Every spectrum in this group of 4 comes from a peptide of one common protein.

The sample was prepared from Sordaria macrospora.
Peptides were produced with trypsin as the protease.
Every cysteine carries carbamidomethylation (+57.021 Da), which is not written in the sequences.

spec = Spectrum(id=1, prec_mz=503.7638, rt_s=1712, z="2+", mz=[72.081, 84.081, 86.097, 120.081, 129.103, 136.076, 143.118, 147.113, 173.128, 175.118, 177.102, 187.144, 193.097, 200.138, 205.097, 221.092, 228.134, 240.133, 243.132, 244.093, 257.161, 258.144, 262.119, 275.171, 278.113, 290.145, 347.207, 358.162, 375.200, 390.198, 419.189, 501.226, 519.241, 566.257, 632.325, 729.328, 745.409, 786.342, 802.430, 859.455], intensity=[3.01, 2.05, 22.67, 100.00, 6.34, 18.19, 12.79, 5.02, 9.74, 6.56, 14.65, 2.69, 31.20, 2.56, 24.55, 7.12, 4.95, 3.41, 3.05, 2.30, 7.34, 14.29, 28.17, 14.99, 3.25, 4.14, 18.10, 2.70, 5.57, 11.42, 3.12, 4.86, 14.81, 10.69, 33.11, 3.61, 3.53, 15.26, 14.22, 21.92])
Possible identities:
#1 FGGIIEDQK	99%
Interpreted peaks:
120.081 → Imm-F
632.325 → y5
262.119 → b3
205.097 → b2
86.097 → Imm-L/I
859.455 → y8
347.207 → a4
275.171 → y2
519.241 → y4
177.102 → a2
258.144 → y2-NH3
802.430 → y7
390.198 → y3
257.161 → y2-H2O
129.103 → y1-H2O
375.200 → b4
147.113 → y1
228.134 → internal-GGI
501.226 → y4-H2O
745.409 → y6
243.132 → internal-IE
358.162 → internal-IED
244.093 → internal-DQ
84.081 → Imm-K-NH3

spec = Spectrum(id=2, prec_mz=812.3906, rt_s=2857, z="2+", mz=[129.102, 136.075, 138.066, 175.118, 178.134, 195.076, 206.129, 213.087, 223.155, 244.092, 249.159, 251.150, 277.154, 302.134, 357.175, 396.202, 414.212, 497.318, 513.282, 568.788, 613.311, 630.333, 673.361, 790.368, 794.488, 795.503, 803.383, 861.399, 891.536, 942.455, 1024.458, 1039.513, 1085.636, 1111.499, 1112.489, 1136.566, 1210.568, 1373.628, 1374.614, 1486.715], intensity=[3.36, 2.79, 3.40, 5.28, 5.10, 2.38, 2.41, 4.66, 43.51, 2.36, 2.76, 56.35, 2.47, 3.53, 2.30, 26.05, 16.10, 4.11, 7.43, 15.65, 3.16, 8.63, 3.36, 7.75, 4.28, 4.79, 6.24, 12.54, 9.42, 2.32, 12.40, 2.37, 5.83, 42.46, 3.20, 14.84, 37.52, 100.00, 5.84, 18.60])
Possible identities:
#1 HLYVSYACPWATR	99%
Interpreted peaks:
1373.628 → y11
251.150 → b2
223.155 → a2
1111.499 → y9
1210.568 → y10
396.202 → b3-H2O
1486.715 → y12
414.212 → b3
861.399 → y7
1024.458 → y8
630.333 → y5
790.368 → y6
513.282 → b4
803.383 → p-H2O²⁺
175.118 → y1
613.311 → y5-NH3
136.075 → Imm-Y
249.159 → internal-LY-CO
277.154 → internal-LY

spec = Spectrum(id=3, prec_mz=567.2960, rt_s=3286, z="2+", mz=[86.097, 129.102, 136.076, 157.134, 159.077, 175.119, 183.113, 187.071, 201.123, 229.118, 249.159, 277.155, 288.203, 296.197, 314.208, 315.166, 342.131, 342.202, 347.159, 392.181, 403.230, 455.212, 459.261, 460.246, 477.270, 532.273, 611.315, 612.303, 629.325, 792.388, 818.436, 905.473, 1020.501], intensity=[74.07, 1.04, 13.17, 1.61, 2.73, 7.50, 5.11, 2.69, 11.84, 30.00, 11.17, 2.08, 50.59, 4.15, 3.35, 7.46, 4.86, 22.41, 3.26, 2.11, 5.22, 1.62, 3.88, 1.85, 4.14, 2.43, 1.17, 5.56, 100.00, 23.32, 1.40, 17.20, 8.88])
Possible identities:
#1 LDLYPEDLR	99%
Interpreted peaks:
629.325 → y5
86.097 → Imm-L/I
288.203 → y2
229.118 → b2
792.388 → y6
342.202 → b3
905.473 → y7
136.076 → Imm-Y
201.123 → a2
249.159 → internal-LY-CO
1020.501 → y8
175.119 → y1
315.166 → y5²⁺
612.303 → y5-NH3
403.230 → y3
342.131 → internal-PED
314.208 → a3
532.273 → y4
392.181 → internal-DLY
277.155 → internal-LY
455.212 → internal-PEDL
611.315 → y5-H2O

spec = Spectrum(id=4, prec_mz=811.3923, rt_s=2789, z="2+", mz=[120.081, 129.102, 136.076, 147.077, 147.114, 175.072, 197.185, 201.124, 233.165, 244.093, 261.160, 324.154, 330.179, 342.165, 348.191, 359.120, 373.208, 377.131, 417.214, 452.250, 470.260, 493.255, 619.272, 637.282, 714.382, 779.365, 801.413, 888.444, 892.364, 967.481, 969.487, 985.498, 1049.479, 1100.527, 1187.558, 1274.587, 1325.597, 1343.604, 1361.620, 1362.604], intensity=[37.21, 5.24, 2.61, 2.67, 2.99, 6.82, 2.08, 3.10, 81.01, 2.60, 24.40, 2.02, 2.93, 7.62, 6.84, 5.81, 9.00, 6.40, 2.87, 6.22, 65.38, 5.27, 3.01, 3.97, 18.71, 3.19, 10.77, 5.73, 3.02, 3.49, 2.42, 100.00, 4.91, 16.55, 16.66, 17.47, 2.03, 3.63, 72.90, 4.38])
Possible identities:
#1 FISSSDPSSPFPPEK	99%
Interpreted peaks:
985.498 → y9
233.165 → a2
1361.620 → y13
470.260 → y4
120.081 → Imm-F
261.160 → b2
714.382 → y6
1274.587 → y12
1187.558 → y11
1100.527 → y10
801.413 → y7
373.208 → y3
348.191 → b3
175.072 → internal-SS
377.131 → internal-SSSD
452.250 → y4-H2O
888.444 → y8
493.255 → y9²⁺
129.102 → y1-H2O
637.282 → b6
1343.604 → y13-H2O
967.481 → y9-H2O
201.124 → internal-IS
619.272 → b6-H2O
147.114 → y1
330.179 → b3-H2O
417.214 → b4-H2O
147.077 → internal-SS-CO
324.154 → internal-PPE

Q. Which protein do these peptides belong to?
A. Glutathione S-transferase omega-like 2 (SMACR_01776, A0A8S9A670).

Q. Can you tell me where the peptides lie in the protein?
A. FISSSDPSSPFPPEK (107-121), HLYVSYACPWATR (125-137), FGGIIEDQK (239-247), LDLYPEDLR (251-259).

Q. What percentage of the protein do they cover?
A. 46 of 423 amino acid residues (11%).